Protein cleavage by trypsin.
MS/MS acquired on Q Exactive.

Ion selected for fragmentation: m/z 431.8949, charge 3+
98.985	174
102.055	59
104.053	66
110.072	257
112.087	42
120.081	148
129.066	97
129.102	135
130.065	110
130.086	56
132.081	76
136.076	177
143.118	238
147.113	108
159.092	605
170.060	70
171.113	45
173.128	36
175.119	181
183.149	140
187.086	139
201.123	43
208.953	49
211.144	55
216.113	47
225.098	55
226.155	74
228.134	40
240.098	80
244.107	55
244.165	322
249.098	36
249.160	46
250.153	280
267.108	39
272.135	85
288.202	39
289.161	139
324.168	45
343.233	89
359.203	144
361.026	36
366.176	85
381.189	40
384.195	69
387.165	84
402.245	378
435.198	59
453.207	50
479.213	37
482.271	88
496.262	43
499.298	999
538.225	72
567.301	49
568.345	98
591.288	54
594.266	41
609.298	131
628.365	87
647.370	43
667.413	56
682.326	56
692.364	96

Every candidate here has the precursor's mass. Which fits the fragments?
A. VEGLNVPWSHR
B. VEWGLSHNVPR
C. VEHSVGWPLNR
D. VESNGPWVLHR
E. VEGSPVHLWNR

Choice C (VEHSVGWPLNR). Ion matches (b and y): 1 for A, 1 for B, 8 for C, 1 for D and 2 for E.

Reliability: 99%
Assigned peaks: [(102.055, "E immonium"), (110.072, "H immonium"), (112.087, "R-NH3 immonium"), (159.092, "W immonium"), (175.119, "y1+"), (183.149, "int. PL-CO"), (201.123, "a2+"), (211.144, "int. PL"), (216.113, "int. GW-CO"), (225.098, "int. HS"), (228.134, "int. LN"), (244.107, "int. GW"), (249.098, "int. EH-H2O"), (250.153, "y4++"), (267.108, "int. EH"), (272.135, "y2-NH3+"), (289.161, "y2+"), (324.168, "int. HSV"), (366.176, "b3+"), (381.189, "int. HSVG"), (402.245, "y3+"), (435.198, "b4-H2O+"), (453.207, "b4+"), (482.271, "y4-NH3+"), (499.298, "y4+"), (591.288, "b6-H2O+"), (609.298, "b6+")]